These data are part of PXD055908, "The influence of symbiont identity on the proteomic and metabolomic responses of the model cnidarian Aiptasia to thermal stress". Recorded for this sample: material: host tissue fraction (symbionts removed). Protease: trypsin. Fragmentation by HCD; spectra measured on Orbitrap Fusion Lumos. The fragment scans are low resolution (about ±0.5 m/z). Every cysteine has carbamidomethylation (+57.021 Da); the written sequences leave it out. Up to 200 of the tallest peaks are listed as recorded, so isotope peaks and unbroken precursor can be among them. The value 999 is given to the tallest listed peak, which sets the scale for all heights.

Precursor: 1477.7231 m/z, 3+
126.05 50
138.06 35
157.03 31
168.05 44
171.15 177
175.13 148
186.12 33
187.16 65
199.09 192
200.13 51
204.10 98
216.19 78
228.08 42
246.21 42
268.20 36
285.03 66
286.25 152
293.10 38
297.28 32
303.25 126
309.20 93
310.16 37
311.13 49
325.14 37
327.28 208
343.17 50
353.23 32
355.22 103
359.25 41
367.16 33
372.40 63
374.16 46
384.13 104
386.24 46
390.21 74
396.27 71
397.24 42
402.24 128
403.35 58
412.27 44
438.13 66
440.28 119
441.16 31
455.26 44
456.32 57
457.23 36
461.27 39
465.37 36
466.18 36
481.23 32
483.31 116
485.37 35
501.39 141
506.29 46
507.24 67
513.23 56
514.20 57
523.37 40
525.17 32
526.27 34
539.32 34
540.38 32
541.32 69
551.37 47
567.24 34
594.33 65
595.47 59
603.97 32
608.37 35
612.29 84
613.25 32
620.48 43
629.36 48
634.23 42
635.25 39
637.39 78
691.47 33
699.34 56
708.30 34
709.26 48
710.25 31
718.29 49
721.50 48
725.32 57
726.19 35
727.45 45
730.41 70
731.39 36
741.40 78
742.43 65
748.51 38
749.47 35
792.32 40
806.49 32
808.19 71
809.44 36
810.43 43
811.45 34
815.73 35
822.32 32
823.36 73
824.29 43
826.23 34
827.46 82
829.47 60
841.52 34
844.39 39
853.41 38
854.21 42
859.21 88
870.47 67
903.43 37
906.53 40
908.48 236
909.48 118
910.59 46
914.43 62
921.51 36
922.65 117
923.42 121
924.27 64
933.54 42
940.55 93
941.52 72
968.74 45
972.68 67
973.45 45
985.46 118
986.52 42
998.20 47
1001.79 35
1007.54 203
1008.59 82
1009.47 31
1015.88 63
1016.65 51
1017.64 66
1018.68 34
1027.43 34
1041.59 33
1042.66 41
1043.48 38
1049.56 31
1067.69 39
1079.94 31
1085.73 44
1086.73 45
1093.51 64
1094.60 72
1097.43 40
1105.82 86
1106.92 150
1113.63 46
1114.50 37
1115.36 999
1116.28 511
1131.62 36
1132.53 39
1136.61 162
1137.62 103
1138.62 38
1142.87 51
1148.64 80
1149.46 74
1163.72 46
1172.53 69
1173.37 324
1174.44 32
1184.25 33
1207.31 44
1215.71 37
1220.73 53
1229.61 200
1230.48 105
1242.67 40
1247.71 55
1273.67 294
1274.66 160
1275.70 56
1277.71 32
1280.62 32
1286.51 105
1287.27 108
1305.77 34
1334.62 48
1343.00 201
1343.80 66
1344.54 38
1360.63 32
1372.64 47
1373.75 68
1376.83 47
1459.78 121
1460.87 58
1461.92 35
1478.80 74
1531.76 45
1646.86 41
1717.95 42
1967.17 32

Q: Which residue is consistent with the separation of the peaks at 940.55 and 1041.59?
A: Measured gap 101.04 versus residue mass 101.05: a match to threonine (T).

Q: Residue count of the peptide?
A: 39 residues long.

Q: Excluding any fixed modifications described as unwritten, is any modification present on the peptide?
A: Modifications to report: none.

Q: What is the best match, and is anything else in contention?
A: VVSSQPTQLTAEEDYVLNLDPTSVQAWSVHEVCQNFLAR, confident

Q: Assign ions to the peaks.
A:
| m/z | ion |
|---|---|
| 171.15 | a2 |
| 175.13 | y1 |
| 199.09 | b2 |
| 246.21 | y2 |
| 268.20 | b3-H2O |
| 286.25 | b3 |
| 355.22 | b4-H2O |
| 359.25 | y3 |
| 483.31 | b5-H2O |
| 501.39 | b5 |
| 506.29 | y4 |
| 620.48 | y5 |
| 699.34 | b7 |
| 748.51 | y6 |
| 810.43 | b8-NH3 |
| 827.46 | b8 |
| 859.21 | y14^2 |
| 908.48 | y7 |
| 909.48 | y7 isotope |
| 940.55 | b9 |
| 1007.54 | y8 |
| 1008.59 | y8 isotope |
| 1041.59 | b10 |
| 1094.60 | b11-H2O |
| 1115.36 | y19^2 |
| 1136.61 | y9 |
| 1137.62 | y9 isotope |
| 1273.67 | y10 |
| 1274.66 | y10 isotope |
| 1286.51 | y22^2 |
| 1343.00 | y23^2 |
| 1372.64 | y11 |
| 1459.78 | y12 |
| 1460.87 | y12 isotope |

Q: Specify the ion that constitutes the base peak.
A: The peak at m/z 1115.36 is y19^2: the last 19 residues (PTSVQAWSVHEVCQNFLAR), charge 2+.